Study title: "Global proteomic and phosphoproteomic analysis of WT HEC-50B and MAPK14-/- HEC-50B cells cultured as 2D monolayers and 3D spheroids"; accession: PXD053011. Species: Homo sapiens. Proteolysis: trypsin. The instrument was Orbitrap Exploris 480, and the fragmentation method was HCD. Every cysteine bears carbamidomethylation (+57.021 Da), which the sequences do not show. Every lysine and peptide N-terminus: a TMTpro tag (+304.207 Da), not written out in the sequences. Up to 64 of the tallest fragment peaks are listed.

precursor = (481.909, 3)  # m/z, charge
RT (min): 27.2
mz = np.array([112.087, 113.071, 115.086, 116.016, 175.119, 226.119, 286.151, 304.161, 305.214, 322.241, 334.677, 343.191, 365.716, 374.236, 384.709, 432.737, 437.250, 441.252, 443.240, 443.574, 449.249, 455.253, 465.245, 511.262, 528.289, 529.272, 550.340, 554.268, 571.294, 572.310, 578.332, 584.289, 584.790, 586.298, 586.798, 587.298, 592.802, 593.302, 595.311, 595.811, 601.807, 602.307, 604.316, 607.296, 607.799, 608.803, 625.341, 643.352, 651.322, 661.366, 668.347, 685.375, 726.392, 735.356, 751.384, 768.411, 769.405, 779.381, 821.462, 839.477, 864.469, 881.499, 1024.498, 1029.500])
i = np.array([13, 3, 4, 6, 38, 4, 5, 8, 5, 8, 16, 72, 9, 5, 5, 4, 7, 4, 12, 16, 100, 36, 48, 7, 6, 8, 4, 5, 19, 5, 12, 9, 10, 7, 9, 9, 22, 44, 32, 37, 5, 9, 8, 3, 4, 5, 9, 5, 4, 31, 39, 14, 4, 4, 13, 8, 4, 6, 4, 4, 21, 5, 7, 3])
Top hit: CLT(ph)PQRER - 99%
Mods: phosphorylation on T3 | Calculated monoisotopic mass: 1442.7026 Da | Backbone bonds with an ion: 5 of 7 | Measured neutral mass: 1442.705 Da | Residues whose order the peaks leave open: P4-R6
Assignments: {"immonium R-NH3": 112.087, "y1+": 175.119, "int. PQ": 226.119, "y2-H2O+": 286.151, "y2+": 304.161, "intact tag": 305.214, "y5-NH3++": 334.677, "y5++": 343.191, "y6-H3PO4++": 384.709, "a1+": 437.250, "y7-H3PO4++": 441.252, "y3-NH3+": 443.240, "prec-H3PO4+++": 449.249, "b1+": 465.245, "int. PQRE": 511.262, "y4-NH3+": 571.294, "b2+": 578.332, "b3-H3PO4+": 661.366, "y5-NH3+": 668.347, "y5+": 685.375, "y6-H3PO4+": 768.411, "y7-H3PO4+": 881.499}